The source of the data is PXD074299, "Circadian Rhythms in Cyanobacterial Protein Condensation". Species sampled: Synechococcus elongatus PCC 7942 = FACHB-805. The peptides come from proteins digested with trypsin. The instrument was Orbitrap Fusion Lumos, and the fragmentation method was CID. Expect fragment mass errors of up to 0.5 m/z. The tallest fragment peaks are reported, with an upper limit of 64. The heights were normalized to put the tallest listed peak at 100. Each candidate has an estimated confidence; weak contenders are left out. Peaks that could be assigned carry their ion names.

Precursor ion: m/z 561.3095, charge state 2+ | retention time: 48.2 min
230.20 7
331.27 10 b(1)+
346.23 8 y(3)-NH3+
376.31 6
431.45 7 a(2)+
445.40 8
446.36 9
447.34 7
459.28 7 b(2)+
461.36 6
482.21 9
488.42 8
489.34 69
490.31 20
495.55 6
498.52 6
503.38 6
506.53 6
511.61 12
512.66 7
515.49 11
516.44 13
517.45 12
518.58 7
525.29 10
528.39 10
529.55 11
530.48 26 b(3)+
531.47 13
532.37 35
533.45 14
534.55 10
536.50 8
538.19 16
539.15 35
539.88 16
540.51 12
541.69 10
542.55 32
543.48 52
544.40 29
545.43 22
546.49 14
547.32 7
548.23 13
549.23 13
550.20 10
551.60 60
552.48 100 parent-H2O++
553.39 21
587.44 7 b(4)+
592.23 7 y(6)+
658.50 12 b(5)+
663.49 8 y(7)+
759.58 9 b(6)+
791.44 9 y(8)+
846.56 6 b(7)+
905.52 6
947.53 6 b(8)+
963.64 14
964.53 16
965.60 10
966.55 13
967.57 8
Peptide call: [TMT6plex]-TQAGATSTR [confident, 99%]
Monoisotopic mass: 1120.6039 Da | Matched intensity: 22% | Cleavages seen: 8 of 8 | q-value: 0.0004 | Neutral mass: 1120.604 Da